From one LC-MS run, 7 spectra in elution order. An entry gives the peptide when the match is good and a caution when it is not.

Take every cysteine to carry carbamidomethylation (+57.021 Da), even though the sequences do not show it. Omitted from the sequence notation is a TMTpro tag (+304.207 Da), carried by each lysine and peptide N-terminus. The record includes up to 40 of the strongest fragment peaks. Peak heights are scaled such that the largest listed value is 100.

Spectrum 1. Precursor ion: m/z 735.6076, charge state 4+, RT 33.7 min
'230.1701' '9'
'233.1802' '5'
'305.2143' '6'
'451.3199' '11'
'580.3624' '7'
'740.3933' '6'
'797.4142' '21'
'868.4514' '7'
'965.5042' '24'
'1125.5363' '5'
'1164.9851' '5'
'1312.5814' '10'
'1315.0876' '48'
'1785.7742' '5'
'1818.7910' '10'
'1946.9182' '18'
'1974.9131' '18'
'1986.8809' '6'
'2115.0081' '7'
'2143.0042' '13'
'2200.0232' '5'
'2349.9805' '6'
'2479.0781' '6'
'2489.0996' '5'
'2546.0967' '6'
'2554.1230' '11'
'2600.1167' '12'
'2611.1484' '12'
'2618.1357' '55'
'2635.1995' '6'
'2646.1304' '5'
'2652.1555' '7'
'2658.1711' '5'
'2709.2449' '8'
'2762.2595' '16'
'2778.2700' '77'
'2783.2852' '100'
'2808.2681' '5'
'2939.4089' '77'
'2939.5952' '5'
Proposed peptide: unassigned
Precursor neutral mass: 2938.401 Da

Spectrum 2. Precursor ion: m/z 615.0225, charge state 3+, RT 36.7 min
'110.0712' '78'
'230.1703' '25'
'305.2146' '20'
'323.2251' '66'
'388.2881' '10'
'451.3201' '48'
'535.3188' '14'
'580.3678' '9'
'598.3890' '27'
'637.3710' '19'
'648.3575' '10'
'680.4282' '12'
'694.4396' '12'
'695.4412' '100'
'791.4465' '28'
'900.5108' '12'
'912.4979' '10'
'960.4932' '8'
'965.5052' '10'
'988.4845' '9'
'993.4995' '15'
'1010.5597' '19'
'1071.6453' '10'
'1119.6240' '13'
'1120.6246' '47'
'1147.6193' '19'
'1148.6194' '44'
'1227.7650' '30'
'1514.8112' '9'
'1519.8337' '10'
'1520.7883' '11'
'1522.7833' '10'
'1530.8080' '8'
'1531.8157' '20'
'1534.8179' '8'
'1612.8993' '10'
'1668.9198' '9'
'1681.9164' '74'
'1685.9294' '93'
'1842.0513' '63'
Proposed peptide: unassigned
Precursor neutral mass: 1842.046 Da

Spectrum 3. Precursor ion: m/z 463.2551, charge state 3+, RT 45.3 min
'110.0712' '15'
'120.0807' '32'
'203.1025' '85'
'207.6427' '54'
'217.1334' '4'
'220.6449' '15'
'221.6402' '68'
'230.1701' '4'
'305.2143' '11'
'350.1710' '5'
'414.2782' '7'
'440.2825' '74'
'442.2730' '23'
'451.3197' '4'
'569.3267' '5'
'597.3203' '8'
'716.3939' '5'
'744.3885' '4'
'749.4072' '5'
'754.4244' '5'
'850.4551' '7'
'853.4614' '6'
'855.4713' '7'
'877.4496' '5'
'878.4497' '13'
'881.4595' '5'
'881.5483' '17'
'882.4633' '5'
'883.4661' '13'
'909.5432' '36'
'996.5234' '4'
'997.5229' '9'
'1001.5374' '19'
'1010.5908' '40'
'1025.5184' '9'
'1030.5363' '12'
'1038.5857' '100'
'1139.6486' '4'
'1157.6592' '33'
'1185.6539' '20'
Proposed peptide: no peptide assigned
Precursor neutral mass: 1386.743 Da

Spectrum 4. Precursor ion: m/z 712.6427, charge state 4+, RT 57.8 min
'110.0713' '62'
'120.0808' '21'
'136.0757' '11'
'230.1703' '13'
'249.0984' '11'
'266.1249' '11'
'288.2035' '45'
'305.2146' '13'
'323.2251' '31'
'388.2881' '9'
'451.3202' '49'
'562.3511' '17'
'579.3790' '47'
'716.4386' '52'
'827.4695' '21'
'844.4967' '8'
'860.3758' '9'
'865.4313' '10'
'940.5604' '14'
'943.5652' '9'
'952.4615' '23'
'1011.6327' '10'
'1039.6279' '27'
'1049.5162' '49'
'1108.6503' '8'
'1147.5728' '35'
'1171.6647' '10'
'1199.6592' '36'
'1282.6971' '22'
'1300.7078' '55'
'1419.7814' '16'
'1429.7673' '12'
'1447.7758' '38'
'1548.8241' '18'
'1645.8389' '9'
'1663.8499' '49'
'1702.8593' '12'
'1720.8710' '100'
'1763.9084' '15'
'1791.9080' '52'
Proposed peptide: unknown
Precursor neutral mass: 2846.542 Da

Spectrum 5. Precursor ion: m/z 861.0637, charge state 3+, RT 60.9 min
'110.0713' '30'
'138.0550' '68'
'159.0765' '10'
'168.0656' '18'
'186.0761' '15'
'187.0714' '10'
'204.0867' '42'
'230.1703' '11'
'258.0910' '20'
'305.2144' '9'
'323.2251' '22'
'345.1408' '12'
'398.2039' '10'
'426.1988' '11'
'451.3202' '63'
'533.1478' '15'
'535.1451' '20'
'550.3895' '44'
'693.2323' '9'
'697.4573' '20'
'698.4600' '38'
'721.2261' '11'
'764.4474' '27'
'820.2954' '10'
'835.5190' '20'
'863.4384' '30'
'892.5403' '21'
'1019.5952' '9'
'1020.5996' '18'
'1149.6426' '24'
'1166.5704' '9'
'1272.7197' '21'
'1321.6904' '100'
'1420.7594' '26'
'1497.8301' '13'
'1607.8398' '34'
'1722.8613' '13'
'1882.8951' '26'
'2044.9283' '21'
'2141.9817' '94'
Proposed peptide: no peptide assigned
Precursor neutral mass: 2580.169 Da

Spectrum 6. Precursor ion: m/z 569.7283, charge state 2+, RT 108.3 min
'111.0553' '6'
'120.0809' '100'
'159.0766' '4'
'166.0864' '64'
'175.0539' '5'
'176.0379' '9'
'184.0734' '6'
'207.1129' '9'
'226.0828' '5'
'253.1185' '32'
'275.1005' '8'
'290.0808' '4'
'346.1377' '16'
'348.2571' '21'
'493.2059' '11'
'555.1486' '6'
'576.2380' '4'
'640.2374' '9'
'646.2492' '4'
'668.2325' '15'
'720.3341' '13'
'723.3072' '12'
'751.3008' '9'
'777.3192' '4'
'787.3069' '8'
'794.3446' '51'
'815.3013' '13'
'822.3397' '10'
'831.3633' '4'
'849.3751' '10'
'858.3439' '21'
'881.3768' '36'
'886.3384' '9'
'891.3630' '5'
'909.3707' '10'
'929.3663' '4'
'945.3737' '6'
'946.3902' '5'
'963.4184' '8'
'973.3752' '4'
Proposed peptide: no peptide assigned
Precursor neutral mass: 1137.442 Da

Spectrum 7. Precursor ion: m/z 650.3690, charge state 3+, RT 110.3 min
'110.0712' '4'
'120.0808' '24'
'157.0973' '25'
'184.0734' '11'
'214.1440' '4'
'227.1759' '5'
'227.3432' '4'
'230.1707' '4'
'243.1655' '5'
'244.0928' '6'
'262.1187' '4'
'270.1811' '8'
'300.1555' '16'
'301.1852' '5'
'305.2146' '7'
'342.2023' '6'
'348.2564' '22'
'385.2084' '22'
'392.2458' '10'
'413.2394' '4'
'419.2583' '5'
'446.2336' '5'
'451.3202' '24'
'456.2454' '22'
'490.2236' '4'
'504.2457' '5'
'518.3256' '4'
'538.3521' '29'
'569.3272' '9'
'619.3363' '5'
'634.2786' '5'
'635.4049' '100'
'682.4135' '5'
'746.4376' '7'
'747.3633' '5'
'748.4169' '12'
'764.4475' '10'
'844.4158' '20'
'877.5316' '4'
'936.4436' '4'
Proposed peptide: no peptide assigned
Precursor neutral mass: 1948.085 Da

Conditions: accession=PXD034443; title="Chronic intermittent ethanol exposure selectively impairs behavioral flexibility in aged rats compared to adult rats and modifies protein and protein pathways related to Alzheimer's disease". Origin (species): Rattus norvegicus. Recorded for this sample: material: hippocampus; time: young adult (8 weeks old at start); tmt mix: ethanol gavage and water gavage rats; fraction: 10. Digest: trypsin. Instrument used: Q Exactive HF.